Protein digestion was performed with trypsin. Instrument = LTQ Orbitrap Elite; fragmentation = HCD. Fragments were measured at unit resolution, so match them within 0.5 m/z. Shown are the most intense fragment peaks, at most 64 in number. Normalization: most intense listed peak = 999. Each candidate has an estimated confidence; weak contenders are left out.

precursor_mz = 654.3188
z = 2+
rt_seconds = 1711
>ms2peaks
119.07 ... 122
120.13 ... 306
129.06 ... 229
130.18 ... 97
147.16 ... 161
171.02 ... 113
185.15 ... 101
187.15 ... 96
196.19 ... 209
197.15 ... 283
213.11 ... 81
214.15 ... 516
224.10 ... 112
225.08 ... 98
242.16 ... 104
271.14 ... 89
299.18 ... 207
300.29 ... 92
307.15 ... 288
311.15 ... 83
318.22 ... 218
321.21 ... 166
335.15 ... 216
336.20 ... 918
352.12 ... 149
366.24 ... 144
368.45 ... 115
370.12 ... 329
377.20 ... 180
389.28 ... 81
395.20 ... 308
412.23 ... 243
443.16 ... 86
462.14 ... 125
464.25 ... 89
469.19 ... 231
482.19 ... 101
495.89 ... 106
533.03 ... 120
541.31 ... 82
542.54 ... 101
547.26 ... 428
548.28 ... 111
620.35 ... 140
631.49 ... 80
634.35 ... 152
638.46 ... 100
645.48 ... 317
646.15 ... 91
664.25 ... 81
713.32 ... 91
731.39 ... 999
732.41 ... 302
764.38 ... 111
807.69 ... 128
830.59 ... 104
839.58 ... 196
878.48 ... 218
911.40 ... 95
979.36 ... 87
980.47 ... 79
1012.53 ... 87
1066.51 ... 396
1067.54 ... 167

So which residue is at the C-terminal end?
Lysine [K].

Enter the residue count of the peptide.
Length: 12 residues.

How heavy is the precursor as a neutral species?
With 1.00728 as the proton mass, (m/z − 1.00728) × 2 = 1306.623 Da.

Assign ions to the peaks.
120.13 [imm(F)], 129.06 [y1-H2O], 147.16 [y1], 214.15 [a2], 224.10 [b2-H2O], 242.16 [b2], 311.15 [b3-H2O], 335.15 [y3], 366.24 [y7++], 412.23 [b4-H2O], 547.26 [y5], 548.28 [y5 isotope], 634.35 [y6], 645.48 [precursor-H2O++], 713.32 [y7-H2O], 731.39 [y7], 732.41 [y7 isotope], 878.48 [y8], 979.36 [y9], 1012.53 [b10-H2O], 1066.51 [y10], 1067.54 [y10 isotope]

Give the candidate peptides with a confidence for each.
QISTFPSPDGMK, very high

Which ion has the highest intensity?
The signal at m/z 731.39 corresponds to y7, namely the last 7 residues (PSPDGMK), charge 1+.

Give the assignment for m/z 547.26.
m/z 547.26 is labelled y5, which refers to the last 5 residues (PDGMK), charge 1+.